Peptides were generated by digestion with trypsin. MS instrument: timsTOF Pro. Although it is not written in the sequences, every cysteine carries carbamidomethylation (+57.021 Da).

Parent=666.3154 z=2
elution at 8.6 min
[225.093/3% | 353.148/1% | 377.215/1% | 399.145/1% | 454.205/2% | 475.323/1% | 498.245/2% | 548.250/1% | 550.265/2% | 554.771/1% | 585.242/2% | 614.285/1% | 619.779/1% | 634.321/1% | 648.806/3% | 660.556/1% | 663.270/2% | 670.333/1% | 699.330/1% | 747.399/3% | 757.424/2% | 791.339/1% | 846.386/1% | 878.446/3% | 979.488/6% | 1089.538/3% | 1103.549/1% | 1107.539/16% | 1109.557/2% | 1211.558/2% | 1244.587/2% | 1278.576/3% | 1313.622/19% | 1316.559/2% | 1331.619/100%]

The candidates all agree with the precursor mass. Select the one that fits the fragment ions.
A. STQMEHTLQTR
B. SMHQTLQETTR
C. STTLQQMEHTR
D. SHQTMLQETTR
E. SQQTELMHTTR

Option D: SHQTMLQETTR.

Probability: 99%
What each peak is: 377.22: y3; 634.32: y5; 747.40: y6; 878.45: y7; 979.49: y8; 1107.54: y9; 1244.59: y10; 454.21: b4; 585.24: b5; 1089.54: y9-H2O; 614.29: y10-NH3(2+)